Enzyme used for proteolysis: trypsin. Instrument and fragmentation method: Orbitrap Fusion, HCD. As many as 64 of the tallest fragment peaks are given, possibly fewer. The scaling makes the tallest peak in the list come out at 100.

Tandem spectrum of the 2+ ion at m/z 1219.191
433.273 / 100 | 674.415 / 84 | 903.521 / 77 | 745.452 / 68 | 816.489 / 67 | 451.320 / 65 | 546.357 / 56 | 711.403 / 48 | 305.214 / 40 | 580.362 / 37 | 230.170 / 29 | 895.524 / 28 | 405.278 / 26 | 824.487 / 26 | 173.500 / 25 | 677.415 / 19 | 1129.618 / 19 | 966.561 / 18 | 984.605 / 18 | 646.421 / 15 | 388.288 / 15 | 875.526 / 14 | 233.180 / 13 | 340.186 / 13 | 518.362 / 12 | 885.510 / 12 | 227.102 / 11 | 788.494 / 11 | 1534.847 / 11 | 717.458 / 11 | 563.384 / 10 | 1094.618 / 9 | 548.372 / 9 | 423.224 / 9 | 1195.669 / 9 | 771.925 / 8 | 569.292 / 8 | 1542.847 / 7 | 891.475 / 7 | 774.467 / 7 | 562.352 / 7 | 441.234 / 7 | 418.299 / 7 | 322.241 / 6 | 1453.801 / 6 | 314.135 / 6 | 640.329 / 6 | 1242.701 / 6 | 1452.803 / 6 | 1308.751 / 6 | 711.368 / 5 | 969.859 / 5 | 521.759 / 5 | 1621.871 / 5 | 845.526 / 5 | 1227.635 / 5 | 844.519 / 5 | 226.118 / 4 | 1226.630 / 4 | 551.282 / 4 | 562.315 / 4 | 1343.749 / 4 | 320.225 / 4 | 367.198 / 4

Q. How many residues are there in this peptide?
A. It contains 17 residues.

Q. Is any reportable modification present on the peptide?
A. Yes, it carries a TMTpro tag on the N-terminus and a TMTpro tag on K17.

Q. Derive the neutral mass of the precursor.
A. 2436.367 Da, from (m/z − 1.00728) × 2.

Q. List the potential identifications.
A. {"(tmtpro)-QLQAASPELTQAALMEK(tmtpro)": "probable"}

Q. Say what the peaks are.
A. 227.102: int. PE | 305.214: whole tag | 314.135: int. SPE | 340.186: int. PEL | 405.278: a1 | 433.273: b1 | 441.234: int. PELT | 451.320: y1 | 518.362: a2 | 546.357: b2 | 562.352: y2-18 | 569.292: int. PELTQ | 580.362: y2 | 640.329: int. PELTQA | 646.421: a3 | 674.415: b3 | 711.403: y3 | 717.458: a4 | 745.452: b4 | 788.494: a5 | 816.489: b5 | 824.487: y4 | 875.526: a6 | 885.510: b6-18 | 895.524: y5 | 903.521: b6 | 966.561: y6 | 1094.618: y7 | 1129.618: b8 | 1195.669: y8 | 1242.701: b9 | 1308.751: y9 | 1343.749: b10 | 1453.801: b11-18 | 1534.847: y11 | 1542.847: b12 | 1621.871: y12

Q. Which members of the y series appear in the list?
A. y1, y2, y3, y4, y5, y6, y7, y8, y9, y11 and y12.

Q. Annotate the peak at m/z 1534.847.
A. m/z 1534.847 is labelled y11, which refers to the last 11 residues (PELTQAALMEK), charge 1+.

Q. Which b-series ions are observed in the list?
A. b1, b2, b3, b4, b5, b6, b8, b9, b10 and b12.

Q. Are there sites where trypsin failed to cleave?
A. Zero.